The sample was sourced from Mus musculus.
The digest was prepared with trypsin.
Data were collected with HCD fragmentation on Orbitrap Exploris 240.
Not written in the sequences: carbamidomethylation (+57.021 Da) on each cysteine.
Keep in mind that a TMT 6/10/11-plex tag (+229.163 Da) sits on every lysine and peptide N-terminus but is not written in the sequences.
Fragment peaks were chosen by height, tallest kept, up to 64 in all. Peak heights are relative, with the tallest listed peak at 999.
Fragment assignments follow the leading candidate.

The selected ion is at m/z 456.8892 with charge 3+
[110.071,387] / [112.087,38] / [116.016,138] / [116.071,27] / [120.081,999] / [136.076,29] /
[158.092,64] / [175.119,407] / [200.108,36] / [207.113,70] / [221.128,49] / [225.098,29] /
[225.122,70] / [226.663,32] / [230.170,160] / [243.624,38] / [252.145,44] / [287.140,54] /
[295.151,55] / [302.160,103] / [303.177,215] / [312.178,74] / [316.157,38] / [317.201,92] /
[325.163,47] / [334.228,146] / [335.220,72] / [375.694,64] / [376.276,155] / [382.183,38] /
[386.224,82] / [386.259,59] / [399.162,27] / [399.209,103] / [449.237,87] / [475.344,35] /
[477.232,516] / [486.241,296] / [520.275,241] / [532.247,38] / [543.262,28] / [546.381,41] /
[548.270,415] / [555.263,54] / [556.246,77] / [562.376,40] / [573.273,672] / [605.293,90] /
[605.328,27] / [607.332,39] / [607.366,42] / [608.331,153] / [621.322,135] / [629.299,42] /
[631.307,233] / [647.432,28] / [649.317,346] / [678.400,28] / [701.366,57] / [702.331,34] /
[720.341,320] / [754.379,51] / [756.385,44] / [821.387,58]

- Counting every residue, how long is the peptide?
  A total of 10 residues.

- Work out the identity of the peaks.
  110.071 → immonium H
112.087 → immonium R-NH3
120.081 → immonium F
158.092 → y1-NH3
175.119 → y1
200.108 → y3^2+
225.098 → internal-SH
230.170 → intact tag
243.624 → y4^2+
287.140 → y5^2+
295.151 → y2-NH3
312.178 → y2
317.201 → b1
382.183 → y3-NH3
399.162 → internal-SSSH
399.209 → y3
449.237 → a2
477.232 → b2
486.241 → y4
520.275 → a3
548.270 → b3
555.263 → y5-H2O
556.246 → y5-NH3
573.273 → y5
621.322 → a4
631.307 → b4-H2O
649.317 → b4
702.331 → y6-H2O
720.341 → y6
821.387 → y7

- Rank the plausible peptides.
  SCATFSSSHR
Reliability: 99%

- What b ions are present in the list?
  b1, b2, b3 and b4.